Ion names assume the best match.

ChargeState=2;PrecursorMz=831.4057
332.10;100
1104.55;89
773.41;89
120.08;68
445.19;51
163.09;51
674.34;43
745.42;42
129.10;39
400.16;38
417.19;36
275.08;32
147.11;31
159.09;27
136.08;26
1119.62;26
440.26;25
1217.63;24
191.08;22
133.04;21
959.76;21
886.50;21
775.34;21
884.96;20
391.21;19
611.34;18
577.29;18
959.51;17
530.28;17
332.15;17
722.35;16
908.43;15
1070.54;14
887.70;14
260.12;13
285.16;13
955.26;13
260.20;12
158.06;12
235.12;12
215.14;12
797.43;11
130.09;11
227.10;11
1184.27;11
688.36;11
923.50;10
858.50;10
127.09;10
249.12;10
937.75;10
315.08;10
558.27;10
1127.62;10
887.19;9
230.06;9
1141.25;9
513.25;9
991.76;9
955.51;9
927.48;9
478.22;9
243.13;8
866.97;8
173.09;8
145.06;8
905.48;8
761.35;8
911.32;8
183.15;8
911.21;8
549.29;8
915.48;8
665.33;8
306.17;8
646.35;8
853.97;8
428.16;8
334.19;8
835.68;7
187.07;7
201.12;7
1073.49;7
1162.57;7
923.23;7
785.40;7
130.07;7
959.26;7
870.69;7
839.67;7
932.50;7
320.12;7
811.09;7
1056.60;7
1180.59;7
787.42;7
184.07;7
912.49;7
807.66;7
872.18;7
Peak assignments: a1+ at 133.04, imm W at 159.09, b2+ at 275.08, internal NGL at 285.16, b3-NH3+ at 315.08, b3+ at 332.10, y3+ at 332.15, internal PHV at 334.19, internal GPHV at 391.21, a4+ at 417.19, b4-NH3+ at 428.16, b4+ at 445.19, internal WGPH at 478.22, a5+ at 530.28, b5+ at 558.27, y6+ at 665.33, internal PVWGPH at 674.34, y7+ at 722.35, y8+ at 908.43, y10+ at 1104.55, y11+ at 1217.63
Possible peptides:
* C(cam)NGLLPVWGPHVPES 99%
Intensity explained: 34%; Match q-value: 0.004; Observed mass: 1660.797 Da; Specificity: one end was not made by the enzyme

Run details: The peptides come from proteins digested with trypsin. Run on Orbitrap Exploris 480, fragmented with HCD.